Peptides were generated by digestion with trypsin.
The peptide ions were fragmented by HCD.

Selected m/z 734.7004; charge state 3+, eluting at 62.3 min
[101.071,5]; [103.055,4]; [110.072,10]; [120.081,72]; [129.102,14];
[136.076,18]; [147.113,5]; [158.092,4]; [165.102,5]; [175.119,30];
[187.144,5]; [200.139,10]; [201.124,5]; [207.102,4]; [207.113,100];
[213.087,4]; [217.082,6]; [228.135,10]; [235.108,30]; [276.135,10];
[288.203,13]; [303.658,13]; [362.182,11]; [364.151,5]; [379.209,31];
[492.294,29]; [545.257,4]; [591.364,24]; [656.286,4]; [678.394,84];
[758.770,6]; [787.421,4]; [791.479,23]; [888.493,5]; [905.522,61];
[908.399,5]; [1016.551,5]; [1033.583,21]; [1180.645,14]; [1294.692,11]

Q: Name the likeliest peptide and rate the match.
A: SFETDTNLNFQNLSVIGFR - near certain, 99%

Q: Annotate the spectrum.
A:
  175.12 y1
  379.21 y3
  492.29 y4
  591.36 y5
  678.39 y6
  791.48 y7
  905.52 y8
  1033.58 y9
  1180.65 y10
  1294.69 y11
  235.11 b2
  364.15 b3
  908.40 b8
  158.09 y1-NH3
  362.18 y3-NH3
  888.49 y8-NH3
  1016.55 y9-NH3
  207.11 a2
  200.14 int NL-CO
  201.12 int LS
  217.08 int TD
  228.14 int NL
  276.14 int FQ
  101.07 immonium Q
  120.08 immonium F

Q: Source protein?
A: T cell receptor alpha chain constant (TRAC, P01848, Homo sapiens), residues 102 to 120 (other genes whose proteins hold it: 1).

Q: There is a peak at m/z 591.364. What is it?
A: The m/z 591.364 peak is y5, meaning the last 5 residues (VIGFR), charge 1+.

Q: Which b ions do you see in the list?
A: b2, b3 and b8.